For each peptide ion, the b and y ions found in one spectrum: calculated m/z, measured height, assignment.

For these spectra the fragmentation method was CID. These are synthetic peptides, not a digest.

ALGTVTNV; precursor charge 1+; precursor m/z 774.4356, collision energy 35
232.129 5 y2
242.150 2 b3
333.177 26 y3
343.198 16 b4
432.245 27 y4
442.266 89 b5
533.293 14 y5
543.314 54 b6
590.314 53 y6
657.357 100 b7
703.398 18 y7

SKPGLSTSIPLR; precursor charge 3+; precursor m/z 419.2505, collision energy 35
157.097 7 b3 2+
175.119 2 y1
193.132 10 y3 2+
216.134 20 b2
242.150 1 b5 2+
249.674 3 y4 2+
285.666 3 b6 2+
288.203 4 y2
293.190 3 y5 2+
336.190 8 b7 2+
343.713 8 y6 2+
379.706 7 b8 2+
385.256 100 y3
387.229 7 y7 2+
436.248 39 b9 2+
472.282 2 y9 2+
483.293 6 b5
484.774 1 b10 2+
498.340 20 y4
520.809 30 y10 2+
541.316 2 b11 2+
570.325 5 b6
585.372 18 y5
671.372 4 b7
686.420 2 y6
758.404 2 b8
773.452 1 y7
871.488 3 b9
886.536 1 y8
943.557 1 y9

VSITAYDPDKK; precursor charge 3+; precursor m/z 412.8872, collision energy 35
138.108 2 y2 2+
147.113 1 y1
187.108 14 b2
244.147 7 y4 2+
275.208 9 y2
300.192 1 b3
301.661 1 y5 2+
383.193 4 y6 2+
390.235 1 y3
401.239 3 b4
469.235 24 y8 2+
472.277 1 b5
487.287 7 y4
525.777 71 y9 2+
545.774 1 b10 2+
569.293 100 y10 2+
602.314 2 y5
635.340 1 b6
750.367 2 b7
765.378 2 y6
836.415 1 y7
937.463 1 y8
962.447 2 b9

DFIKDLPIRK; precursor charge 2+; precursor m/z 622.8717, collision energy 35
263.103 36 b2
303.214 3 y2
310.158 1 b5 2+
313.721 1 y5 2+
366.700 1 b6 2+
371.235 3 y6 2+
376.187 15 b3
415.226 1 b7 2+
416.298 1 y3
435.282 32 y7 2+
491.824 33 y8 2+
504.282 11 b4
513.351 53 y4
549.819 23 b9 2+
565.358 81 y9 2+
619.309 1 b5
626.435 24 y5
732.393 16 b6
741.462 100 y6
829.445 1 b7
869.557 46 y7
942.529 2 b8
982.641 7 y8
1098.631 3 b9

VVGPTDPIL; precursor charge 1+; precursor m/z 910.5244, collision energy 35
256.166 1 b3
342.239 10 y3
353.218 3 b4
454.266 1 b5
457.266 3 y4
558.313 1 y5
569.293 27 b6
655.366 18 y6
666.346 2 b7
712.388 100 y7
779.430 56 b8
811.456 2 y8

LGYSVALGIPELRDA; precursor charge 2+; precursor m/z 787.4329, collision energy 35
334.176 1 b3
361.183 3 y3
407.227 1 y7 2+
421.208 1 b4
474.267 6 y4
492.280 1 y9 2+
520.277 2 b5
577.332 1 y11 2+
591.314 5 b6
603.310 2 y5
685.396 8 b13 2+
700.362 100 y6
702.380 9 y13 2+
704.398 11 b7
730.891 3 y14 2+
742.909 9 b14 2+
761.419 11 b8
813.446 12 y7
870.468 49 y8
874.503 28 b9
971.556 1 b10
983.552 14 y9
1054.589 18 y10
1100.599 2 b11
1153.658 2 y11
1213.683 3 b12
1240.690 2 y12
1369.784 1 b13
1403.753 1 y13
1460.774 1 y14
1484.811 1 b14

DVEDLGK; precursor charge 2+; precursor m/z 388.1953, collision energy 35
147.113 1 y1
204.134 2 y2
215.103 34 b2
281.148 1 y5 2+
317.218 2 y3
330.682 1 y6 2+
344.145 3 b3
432.245 7 y4
459.172 1 b4
561.288 100 y5
572.256 1 b5
629.278 1 b6
660.356 1 y6

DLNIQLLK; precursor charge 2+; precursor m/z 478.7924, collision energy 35
147.113 9 y1
229.118 25 b2
260.197 11 y2
307.715 1 y5 2+
343.161 14 b3
364.737 4 y6 2+
373.281 12 y3
421.279 4 y7 2+
456.245 13 b4
501.340 27 y4
584.304 4 b5
614.424 28 y5
697.388 10 b6
728.466 100 y6
810.472 20 b7
841.551 1 y7

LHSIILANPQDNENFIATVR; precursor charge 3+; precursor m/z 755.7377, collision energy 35
226.137 1 b4 2+
251.150 1 b2
274.187 2 y2
280.182 1 y5 2+
282.679 1 b5 2+
338.182 1 b3
339.221 1 b6 2+
375.235 9 y3
431.761 1 b8 2+
446.272 23 y4
451.266 3 b4
475.259 1 y8 2+
480.287 2 b9 2+
532.280 2 y9 2+
544.317 5 b10 2+
559.356 19 y5
564.350 6 b5
589.794 2 y10 2+
601.830 5 b11 2+
653.823 3 y11 2+
658.852 4 b12 2+
677.434 10 b6
702.349 100 y12 2+
706.425 14 y6
723.373 22 b13 2+
748.472 8 b7
759.371 1 y13 2+
780.394 4 b14 2+
794.889 6 y14 2+
820.468 17 y7
851.431 10 y15 2+
853.928 24 b15 2+
862.515 46 b8
907.973 5 y16 2+
910.471 16 b16 2+
945.989 14 b17 2+
949.510 5 y8
959.567 4 b9
964.515 2 y17 2+
1046.047 3 b19 2+
1063.553 8 y9
1076.561 2 y19 2+
1087.626 3 b10
1178.580 10 y10
1202.653 2 b11
1306.639 1 y11
1316.696 1 b12
1403.691 1 y12
1445.738 1 b13
1588.771 1 y14